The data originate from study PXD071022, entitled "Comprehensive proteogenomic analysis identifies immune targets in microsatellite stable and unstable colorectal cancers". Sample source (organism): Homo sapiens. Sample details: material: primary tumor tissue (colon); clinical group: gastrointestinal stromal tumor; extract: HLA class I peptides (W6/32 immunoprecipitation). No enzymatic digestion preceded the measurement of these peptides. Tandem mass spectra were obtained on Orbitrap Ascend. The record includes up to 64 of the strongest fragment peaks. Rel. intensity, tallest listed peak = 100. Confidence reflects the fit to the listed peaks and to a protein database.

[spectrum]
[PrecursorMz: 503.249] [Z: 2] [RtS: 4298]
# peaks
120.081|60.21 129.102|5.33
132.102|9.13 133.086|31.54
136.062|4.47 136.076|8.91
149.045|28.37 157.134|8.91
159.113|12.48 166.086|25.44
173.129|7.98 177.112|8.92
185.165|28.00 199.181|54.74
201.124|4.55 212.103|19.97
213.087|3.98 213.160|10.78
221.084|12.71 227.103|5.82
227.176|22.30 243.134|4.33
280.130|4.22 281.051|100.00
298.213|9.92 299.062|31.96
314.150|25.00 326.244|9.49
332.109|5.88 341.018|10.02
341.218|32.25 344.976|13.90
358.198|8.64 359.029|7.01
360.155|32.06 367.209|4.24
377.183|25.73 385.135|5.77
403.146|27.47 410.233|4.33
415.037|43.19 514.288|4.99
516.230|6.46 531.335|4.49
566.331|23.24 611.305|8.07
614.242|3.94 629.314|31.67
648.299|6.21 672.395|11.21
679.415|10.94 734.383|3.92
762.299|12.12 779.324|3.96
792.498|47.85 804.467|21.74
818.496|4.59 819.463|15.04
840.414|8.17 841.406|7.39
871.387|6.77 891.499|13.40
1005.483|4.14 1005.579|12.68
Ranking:
1. ILATDDPNF: secure
Elemental formula: C45H68N10O16 | Monoisotopic mass: 1004.4815 Da | Matched intensity: 32% | Stretches of unproven order: T4-D5
Ion assignments:
166.086 y1+
280.130 y2+
377.183 y3+
779.324 y7+
227.176 b2+
298.213 b3+
514.288 b5+
629.314 b6+
840.414 b8+
360.155 y3-NH3+
762.299 y7-NH3+
611.305 b6-H2O+
199.181 a2+
332.109 int. TDD
403.146 int. ATDD
120.081 F immonium